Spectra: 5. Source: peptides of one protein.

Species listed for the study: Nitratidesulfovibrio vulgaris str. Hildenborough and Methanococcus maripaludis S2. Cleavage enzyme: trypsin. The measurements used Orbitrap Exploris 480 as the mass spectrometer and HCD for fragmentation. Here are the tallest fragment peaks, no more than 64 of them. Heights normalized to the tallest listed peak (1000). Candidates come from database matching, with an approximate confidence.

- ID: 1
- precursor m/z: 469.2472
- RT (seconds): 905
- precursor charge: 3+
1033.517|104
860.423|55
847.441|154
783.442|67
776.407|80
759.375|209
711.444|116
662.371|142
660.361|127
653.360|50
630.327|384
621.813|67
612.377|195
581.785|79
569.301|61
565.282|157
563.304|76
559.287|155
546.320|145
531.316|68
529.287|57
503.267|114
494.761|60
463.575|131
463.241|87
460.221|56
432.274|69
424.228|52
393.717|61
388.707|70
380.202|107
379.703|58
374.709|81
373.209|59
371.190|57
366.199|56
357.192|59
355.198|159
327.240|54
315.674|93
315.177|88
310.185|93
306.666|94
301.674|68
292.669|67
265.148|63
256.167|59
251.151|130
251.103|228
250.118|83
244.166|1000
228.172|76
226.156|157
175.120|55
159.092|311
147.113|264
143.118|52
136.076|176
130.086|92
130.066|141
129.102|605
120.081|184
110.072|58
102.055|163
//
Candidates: {"RKFNTEAWEPK": "99%"}
Fragment assignments: Imm-E at 102.06 | Imm-F at 120.08 | y1-H2O at 129.10 | y1-NH3 at 130.09 | y1 at 147.11 | Imm-W at 159.09 | y2-H2O at 226.16 | y2 at 244.17 | b4-NH3++ at 265.15 | y5-H2O++ at 306.67 | b5-H2O++ at 315.18 | b5-NH3++ at 315.67 | y3-H2O at 355.20 | y3 at 373.21 | b6-H2O++ at 379.70 | b6++ at 388.71 | b7++ at 424.23 | b3 at 432.27 | prec-H2O+++ at 463.24 | prec-NH3+++ at 463.58 | b4-NH3 at 529.29 | b4 at 546.32 | y4 at 559.29 | b9++ at 581.79 | y5 at 630.33 | y6 at 759.38 | b6 at 776.41 | b7 at 847.44 | y7 at 860.42 | b8 at 1033.52

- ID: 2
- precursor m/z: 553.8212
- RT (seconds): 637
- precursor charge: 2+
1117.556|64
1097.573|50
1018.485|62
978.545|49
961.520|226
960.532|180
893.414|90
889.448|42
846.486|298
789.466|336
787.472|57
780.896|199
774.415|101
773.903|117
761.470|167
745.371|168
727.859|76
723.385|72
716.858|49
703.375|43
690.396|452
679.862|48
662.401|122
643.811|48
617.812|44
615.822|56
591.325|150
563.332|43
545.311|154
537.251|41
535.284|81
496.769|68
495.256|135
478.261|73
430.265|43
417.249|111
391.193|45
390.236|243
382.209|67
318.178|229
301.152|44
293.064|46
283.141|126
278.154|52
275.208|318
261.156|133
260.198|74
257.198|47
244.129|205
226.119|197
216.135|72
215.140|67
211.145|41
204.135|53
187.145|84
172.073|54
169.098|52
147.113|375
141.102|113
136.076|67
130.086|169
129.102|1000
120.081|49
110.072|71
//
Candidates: {"YRATVVVGNK": "99%"}
Fragment assignments: y1-H2O at 129.10 | y1-NH3 at 130.09 | Imm-Y at 136.08 | y1 at 147.11 | y2-NH3 at 244.13 | y2 at 261.16 | y3-NH3 at 301.15 | y3 at 318.18 | y4 at 417.25 | prec-NH3++ at 545.31 | a5 at 563.33 | b5 at 591.33 | a6 at 662.40 | b6 at 690.40 | a7 at 761.47 | y8 at 787.47 | b7 at 789.47 | b8 at 846.49 | b9 at 960.53

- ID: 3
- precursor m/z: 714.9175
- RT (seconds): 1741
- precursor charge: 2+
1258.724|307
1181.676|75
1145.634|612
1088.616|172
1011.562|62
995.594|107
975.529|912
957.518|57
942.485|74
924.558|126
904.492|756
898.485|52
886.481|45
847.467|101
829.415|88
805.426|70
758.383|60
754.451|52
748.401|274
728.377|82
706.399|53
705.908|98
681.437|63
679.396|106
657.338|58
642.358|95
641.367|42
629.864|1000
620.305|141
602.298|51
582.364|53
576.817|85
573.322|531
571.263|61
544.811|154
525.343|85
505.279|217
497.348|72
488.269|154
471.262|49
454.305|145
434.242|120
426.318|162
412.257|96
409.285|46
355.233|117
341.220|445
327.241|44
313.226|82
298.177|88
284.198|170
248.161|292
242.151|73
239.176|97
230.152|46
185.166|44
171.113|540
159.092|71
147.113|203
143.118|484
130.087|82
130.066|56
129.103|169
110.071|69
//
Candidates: {"AVLGLAGVKDAWTK": "99%"}
Fragment assignments: y1-H2O at 129.10 | y1-NH3 at 130.09 | a2 at 143.12 | y1 at 147.11 | Imm-W at 159.09 | b2 at 171.11 | y2-H2O at 230.15 | int(GLA) at 242.15 | y2 at 248.16 | b3 at 284.20 | a4 at 313.23 | b4 at 341.22 | int(LGLA) at 355.23 | y3 at 434.24 | b5 at 454.31 | y9++ at 488.27 | a6 at 497.35 | y4 at 505.28 | b6 at 525.34 | y10++ at 544.81 | y11++ at 573.32 | b7 at 582.36 | y5-H2O at 602.30 | y5 at 620.31 | y12++ at 629.86 | y13++ at 679.40 | b8 at 681.44 | prec-H2O++ at 705.91 | prec-NH3++ at 706.40 | y6 at 748.40 | y7 at 847.47 | y8-H2O at 886.48 | y8 at 904.49 | b10 at 924.56 | y9-H2O at 957.52 | y9 at 975.53 | b11 at 995.59 | y10 at 1088.62 | y11 at 1145.63 | b12 at 1181.68 | y12 at 1258.72

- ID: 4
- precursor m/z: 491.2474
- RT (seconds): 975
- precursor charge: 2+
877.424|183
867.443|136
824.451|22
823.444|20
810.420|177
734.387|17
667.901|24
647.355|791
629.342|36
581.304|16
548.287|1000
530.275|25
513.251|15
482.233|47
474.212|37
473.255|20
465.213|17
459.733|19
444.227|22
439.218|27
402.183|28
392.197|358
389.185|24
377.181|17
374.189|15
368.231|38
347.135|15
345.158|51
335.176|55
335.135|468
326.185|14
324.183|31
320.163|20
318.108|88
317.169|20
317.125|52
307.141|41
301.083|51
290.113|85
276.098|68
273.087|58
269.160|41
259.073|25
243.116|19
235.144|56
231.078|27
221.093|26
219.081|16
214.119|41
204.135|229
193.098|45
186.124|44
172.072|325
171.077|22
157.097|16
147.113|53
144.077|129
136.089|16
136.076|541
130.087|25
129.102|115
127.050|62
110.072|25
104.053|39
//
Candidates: {"NGYVGVGMGK": "99%"}
Fragment assignments: Imm-M at 104.05 | y1-H2O at 129.10 | y1-NH3 at 130.09 | Imm-Y at 136.08 | a2 at 144.08 | y1 at 147.11 | int(VG) at 157.10 | b2 at 172.07 | y2-H2O at 186.12 | int(GY-CO) at 193.10 | y2 at 204.14 | int(GVG) at 214.12 | int(GY) at 221.09 | a3 at 307.14 | b3-H2O at 317.13 | b3-NH3 at 318.11 | int(GYV) at 320.16 | y7++ at 324.18 | b3 at 335.14 | y3 at 335.18 | int(GVGM) at 345.16 | y4-H2O at 374.19 | int(GYVG) at 377.18 | y4 at 392.20 | y6 at 548.29 | y7 at 647.36 | y8 at 810.42 | y9 at 867.44

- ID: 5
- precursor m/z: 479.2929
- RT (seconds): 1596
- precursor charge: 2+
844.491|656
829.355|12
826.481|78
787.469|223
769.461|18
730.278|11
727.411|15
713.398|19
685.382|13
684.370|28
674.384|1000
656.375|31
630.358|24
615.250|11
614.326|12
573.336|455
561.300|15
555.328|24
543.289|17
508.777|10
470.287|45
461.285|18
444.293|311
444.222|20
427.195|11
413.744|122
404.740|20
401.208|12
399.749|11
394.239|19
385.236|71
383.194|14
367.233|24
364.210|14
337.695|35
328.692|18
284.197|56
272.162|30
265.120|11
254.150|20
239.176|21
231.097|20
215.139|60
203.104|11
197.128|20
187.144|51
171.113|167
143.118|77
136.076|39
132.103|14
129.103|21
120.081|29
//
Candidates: {"LGLTEGRVL": "99%"}
Fragment assignments: y1 at 132.10 | a2 at 143.12 | b2 at 171.11 | int(LT-CO) at 187.14 | int(LT-H2O) at 197.13 | int(TE-CO) at 203.10 | int(LT) at 215.14 | int(TE) at 231.10 | int(GLT-H2O) at 254.15 | int(GLT) at 272.16 | b3 at 284.20 | y6-H2O++ at 328.69 | y6++ at 337.70 | b7++ at 364.21 | b4-H2O at 367.23 | y7-H2O++ at 385.24 | y7++ at 394.24 | b8-H2O++ at 404.74 | b8++ at 413.74 | int(TEGR) at 444.22 | y4 at 444.29 | prec-H2O++ at 470.29 | y5-H2O at 555.33 | y5 at 573.34 | y6-H2O at 656.38 | y6 at 674.38 | b7 at 727.41 | y7-H2O at 769.46 | y7 at 787.47 | b8 at 826.48 | y8 at 844.49

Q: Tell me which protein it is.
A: Small ribosomal subunit protein uS5 (rps5, Q6LXD3, Methanococcus maripaludis).

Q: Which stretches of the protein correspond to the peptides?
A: RKFNTEAWEPK (9-19), YRATVVVGNK (79-88), NGYVGVGMGK (89-98), AVLGLAGVKDAWTK (169-182), LGLTEGRVL (217-225).

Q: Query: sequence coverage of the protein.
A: Of the 225 residues in the protein, the peptides cover 54, or 24%.